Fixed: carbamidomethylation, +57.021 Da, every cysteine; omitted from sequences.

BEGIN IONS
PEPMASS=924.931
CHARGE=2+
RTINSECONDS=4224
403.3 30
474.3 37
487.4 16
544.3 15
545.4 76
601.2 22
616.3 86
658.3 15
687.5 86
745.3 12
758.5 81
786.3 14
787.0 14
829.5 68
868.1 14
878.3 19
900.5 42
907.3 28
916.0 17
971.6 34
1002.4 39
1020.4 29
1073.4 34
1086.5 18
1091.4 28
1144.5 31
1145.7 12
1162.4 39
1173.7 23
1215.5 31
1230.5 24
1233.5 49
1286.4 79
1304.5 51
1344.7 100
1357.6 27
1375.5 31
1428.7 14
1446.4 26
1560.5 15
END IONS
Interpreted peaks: y5 at 403.3, y6 at 474.3, b6-18 at 487.4, b7-18 at 544.3, y7 at 545.4, b8-18 at 601.2, y8 at 616.3, b9-18 at 658.3, y9 at 687.5, b10-18 at 745.3, y10 at 758.5, y21^2 at 786.3, y11 at 829.5, y22^2 at 868.1, b11 at 878.3, y12 at 900.5, parent-18^2 at 916.0, y13 at 971.6, b13-18 at 1002.4, b13 at 1020.4, b14-18 at 1073.4, y14 at 1086.5, b14 at 1091.4, b15-18 at 1144.5, b15-18 isotope at 1145.7, b15 at 1162.4, y15 at 1173.7, b16-18 at 1215.5, y16 at 1230.5, b16 at 1233.5, b17 at 1304.5, y18 at 1344.7, b18-18 at 1357.6, b18 at 1375.5, b19-18 at 1428.7, b21 at 1560.5
Ranking:
- GGYGGLGGGSDAAAAAAAAGGRGG (prob. 99%)
Mods: none
Elemental formula: C74H117N27O29
Explained intensity: 90%
Backbone bonds with an ion: 16 of 23
Protein: Major ampullate spidroin 3B variant 1 (MaSp3B1, A0A8X6WL15)
Observed mass: 1847.847 Da
Termini: one end was not made by the enzyme
Residues whose order the peaks leave open: G4-L6, R22-G24

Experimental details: The material is from Trichonephila clavipes. Sample conditions: material: dragline silk. Proteolysis: trypsin. The instrument in this experiment was LTQ Orbitrap. Fragments were measured at unit resolution, so match them within 0.5 m/z.